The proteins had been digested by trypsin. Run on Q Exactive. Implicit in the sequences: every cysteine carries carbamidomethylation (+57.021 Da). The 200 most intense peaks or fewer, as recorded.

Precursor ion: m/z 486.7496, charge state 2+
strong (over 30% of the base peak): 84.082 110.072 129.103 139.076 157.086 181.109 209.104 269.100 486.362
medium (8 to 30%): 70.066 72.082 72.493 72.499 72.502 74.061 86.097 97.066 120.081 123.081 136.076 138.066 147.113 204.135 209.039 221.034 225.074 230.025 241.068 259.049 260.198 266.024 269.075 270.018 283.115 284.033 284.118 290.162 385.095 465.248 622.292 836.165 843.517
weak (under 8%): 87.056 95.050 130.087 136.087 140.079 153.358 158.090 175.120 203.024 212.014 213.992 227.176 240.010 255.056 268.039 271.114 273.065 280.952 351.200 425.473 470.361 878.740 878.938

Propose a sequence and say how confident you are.
1. HAVAENFGK, secure, 99%

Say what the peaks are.
y1 = 147.113, y2 = 204.135, y3 = 351.200, y4 = 465.248, b2 = 209.104, b6 = 622.292, y1-H2O = 129.103, y1-NH3 = 130.087, b3-H2O = 290.162, a2 = 181.109, imm. V = 72.082, imm. K-NH3 = 84.082, imm. N = 87.056, imm. H = 110.072, imm. F = 120.081

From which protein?
Uncharacterized protein (NITMOv2_4574, A0A0K2GK18), residues 190 to 198.

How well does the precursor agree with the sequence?
That is an error of +2.2 ppm, since the calculated m/z is 486.7485.